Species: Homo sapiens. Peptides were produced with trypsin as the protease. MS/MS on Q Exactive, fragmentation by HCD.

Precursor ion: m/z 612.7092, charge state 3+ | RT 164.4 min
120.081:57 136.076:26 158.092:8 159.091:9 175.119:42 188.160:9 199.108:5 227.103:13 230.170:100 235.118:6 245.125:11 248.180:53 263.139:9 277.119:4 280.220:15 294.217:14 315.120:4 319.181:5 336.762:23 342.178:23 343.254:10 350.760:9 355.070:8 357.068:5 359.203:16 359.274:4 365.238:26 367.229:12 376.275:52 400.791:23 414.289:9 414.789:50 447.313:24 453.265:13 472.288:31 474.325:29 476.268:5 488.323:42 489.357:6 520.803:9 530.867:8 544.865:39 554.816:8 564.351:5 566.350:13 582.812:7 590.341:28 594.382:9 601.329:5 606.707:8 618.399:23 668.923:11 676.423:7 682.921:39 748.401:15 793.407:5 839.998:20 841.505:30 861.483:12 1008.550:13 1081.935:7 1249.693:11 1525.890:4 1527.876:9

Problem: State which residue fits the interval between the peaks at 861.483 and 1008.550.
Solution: They sit 147.067 apart, and that matches phenylalanine (F) (residue mass 147.068).

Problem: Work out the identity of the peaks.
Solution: 175.119 (y(1) +R), 359.203 (y(3) +PS), 472.288 (y(4) +L), 601.329 (y(5) +E), 748.401 (y(6) +F), 861.483 (y(7) +L), 1008.550 (y(8) +F), 1249.693 (y(10) +LQ), 294.217 (b(1)++ +[+229.1629]-K[+229.1629]), 350.760 (b(2)++ +L), 414.789 (b(3)++ +Q), 488.323 (b(4)++ +F), 544.865 (b(5)++ +L), 618.399 (b(6)++ +F), 682.921 (b(7)++ +E), 158.092 (y(1)-NH3), 245.125 (y(2)-NH3), 342.178 (y(3)-NH3), 606.707 (precursor-H2O+++), 277.119 (internal FE), 120.081 (imm(F)), 230.170 (whole tag)

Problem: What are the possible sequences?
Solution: [+229.1629]-K[+229.1629]LQFLFELPSR
Probability: 0.99

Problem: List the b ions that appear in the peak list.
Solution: b1, b2, b3, b4, b5, b6 and b7.

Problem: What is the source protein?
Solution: Vacuolar protein sorting-associated protein 51 homolog (VPS51, Q9UID3), residues 176 to 186.